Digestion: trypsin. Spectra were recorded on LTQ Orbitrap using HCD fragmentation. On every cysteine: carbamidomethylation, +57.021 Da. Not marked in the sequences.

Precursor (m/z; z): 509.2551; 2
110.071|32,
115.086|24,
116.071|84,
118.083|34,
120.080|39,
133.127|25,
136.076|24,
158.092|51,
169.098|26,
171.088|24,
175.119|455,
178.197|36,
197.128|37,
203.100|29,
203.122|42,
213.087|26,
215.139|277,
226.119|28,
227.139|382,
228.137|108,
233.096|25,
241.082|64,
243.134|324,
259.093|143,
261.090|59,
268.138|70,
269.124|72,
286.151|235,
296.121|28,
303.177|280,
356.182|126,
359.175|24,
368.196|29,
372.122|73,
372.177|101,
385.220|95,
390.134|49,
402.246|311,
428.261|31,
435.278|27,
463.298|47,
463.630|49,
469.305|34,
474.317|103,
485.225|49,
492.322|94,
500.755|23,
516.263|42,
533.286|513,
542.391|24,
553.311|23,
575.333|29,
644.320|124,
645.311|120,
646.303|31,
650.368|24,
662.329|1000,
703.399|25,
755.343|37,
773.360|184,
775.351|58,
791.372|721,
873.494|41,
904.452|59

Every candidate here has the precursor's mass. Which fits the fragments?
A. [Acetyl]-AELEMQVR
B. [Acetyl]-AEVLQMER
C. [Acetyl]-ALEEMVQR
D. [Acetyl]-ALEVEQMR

Option C. Matching the b and y ions to the spectrum gives 7 for A, 2 for B, 10 for C and 6 for D.

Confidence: very high, 99%
Fragment assignments: 158.09 -> y1-NH3+, 175.12 -> y1+, 215.14 -> int LE-CO, 227.14 -> b2+, 233.10 -> int EM-CO, 241.08 -> int EE-H2O, 243.13 -> int LE, 259.09 -> int EE, 261.09 -> int EM, 286.15 -> y2-NH3+, 303.18 -> y2+, 356.18 -> b3+, 359.18 -> int MVQ, 372.12 -> int EEM-H2O, 372.18 -> int LEE, 385.22 -> y3-NH3+, 390.13 -> int EEM, 402.25 -> y3+, 485.23 -> b4+, 516.26 -> y4-NH3+, 533.29 -> y4+, 644.32 -> y5-H2O+, 662.33 -> y5+, 773.36 -> y6-H2O+, 791.37 -> y6+, 904.45 -> y7+